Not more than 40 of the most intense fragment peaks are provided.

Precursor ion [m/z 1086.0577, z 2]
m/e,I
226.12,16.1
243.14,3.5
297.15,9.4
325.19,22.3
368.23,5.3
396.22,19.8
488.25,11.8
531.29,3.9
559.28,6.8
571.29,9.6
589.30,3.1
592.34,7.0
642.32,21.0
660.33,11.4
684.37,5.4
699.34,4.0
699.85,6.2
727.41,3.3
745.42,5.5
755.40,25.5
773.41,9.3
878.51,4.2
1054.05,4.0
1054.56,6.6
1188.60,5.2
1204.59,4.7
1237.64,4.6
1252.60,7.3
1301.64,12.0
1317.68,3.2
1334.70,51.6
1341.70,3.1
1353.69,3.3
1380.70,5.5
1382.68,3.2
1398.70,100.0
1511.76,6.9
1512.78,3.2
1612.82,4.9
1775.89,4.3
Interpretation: APQVYTIPPPKEQM[Oxidation]AK[Glutaryl]DK
Chance of being right: 20%
Next best: APQVYTIPPPK[Glutaryl]EQM[Oxidation]AKDK (confidence 15%)
Fragment annotation for the leading candidate: 1204.59 -> y9, 1301.64 -> y10, 1398.70 -> y11, 699.85 -> y11 2+, 1511.76 -> y12, 1612.82 -> y13, 1775.89 -> y14, 297.15 -> b3, 396.22 -> b4, 559.28 -> b5, 660.33 -> b6, 773.41 -> b7, 1237.64 -> y10-CH4SO, 1380.70 -> y11-H2O, 642.32 -> b6-H2O, 755.40 -> b7-H2O, 368.23 -> a4, 531.29 -> a5, 745.42 -> a7, 1054.05 -> precursor-CH4SO 2+, 226.12 -> internal PQ, 325.19 -> internal PQV, 488.25 -> internal PQVY, 1054.56 -> precursor-CH4SO 2+ M+1

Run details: Digestion enzyme: trypsin. Instrument: Q Exactive (fragmentation by HCD).